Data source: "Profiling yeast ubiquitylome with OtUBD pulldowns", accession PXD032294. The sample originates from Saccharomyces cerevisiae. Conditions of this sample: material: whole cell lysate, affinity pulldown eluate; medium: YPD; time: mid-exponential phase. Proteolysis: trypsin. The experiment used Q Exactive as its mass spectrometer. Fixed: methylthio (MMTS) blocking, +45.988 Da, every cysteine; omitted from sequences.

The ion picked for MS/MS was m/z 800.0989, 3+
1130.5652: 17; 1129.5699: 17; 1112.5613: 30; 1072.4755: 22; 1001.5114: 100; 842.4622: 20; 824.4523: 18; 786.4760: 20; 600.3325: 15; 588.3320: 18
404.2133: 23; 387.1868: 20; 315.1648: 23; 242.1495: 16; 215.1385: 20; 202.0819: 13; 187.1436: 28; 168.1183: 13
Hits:
1. ELKTEAAVLSNLQGDLQAIQEK: low, 60%
2. something unlisted: low, 40%
Measured neutral mass: 2397.275 Da
Assigned peaks: y9+ = 1001.5114, y10-NH3+ = 1112.5613, y3+ = 404.2133, internal LSN = 315.1648, b8+ = 842.4622, a2+ = 215.1385, y3-NH3+ = 387.1868, b8-H2O+ = 824.4523, y5+ = 588.3320, y10+ iso1 = 1130.5652, y10+ = 1129.5699, internal LQ = 242.1495, internal SN = 202.0819